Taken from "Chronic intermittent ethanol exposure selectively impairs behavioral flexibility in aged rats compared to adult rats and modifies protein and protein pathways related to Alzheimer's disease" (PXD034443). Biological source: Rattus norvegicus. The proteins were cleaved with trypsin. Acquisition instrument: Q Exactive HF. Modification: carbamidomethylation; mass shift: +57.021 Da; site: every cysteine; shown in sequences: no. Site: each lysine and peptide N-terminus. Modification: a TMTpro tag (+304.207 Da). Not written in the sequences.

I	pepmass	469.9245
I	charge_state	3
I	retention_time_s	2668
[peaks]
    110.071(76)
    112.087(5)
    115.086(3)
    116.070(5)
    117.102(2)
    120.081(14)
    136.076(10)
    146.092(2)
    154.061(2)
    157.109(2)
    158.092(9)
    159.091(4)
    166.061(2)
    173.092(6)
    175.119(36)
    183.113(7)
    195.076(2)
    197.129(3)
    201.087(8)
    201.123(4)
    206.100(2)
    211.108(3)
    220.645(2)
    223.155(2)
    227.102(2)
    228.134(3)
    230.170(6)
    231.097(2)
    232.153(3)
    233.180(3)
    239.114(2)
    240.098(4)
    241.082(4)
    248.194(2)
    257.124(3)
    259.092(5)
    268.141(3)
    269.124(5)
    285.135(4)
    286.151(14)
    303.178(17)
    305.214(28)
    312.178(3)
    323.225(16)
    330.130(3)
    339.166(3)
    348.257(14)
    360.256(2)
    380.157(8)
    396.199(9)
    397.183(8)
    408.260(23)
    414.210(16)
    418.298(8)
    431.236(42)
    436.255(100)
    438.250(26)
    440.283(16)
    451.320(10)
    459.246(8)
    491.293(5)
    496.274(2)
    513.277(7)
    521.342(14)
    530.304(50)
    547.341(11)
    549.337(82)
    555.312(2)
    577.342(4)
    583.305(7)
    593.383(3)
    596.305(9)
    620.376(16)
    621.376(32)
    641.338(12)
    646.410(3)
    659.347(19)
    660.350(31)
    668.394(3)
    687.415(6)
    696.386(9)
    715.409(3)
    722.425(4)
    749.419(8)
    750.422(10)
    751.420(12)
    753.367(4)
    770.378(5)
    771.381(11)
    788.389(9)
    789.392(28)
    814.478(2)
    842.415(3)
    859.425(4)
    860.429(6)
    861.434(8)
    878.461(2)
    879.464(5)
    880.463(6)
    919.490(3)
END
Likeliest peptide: MIAEEVQQR
How sure: very high, 99%
Explained intensity: 50%; Bonds covered: 8 of 8; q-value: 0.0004; Measured neutral mass: 1406.752 Da
Identified fragments: 175.119 [y1], 303.178 [y2], 431.236 [y3], 530.304 [y4], 659.347 [y5], 788.389 [y6], 859.425 [y7], 436.255 [b1], 549.337 [b2], 620.376 [b3], 749.419 [b4], 878.461 [b5], 157.109 [y1-H2O], 158.092 [y1-NH3], 286.151 [y2-NH3], 414.210 [y3-NH3], 513.277 [y4-NH3], 641.338 [y5-H2O], 770.378 [y6-H2O], 408.260 [a1], 521.342 [a2], 173.092 [int AE-CO], 201.087 [int AE], 228.134 [int VQ], 231.097 [int EE-CO], 241.082 [int EE-H2O], 257.124 [int QQ], 259.092 [int EE], 330.130 [int AEE], 112.087 [R-NH3 immonium], 305.214 [whole tag]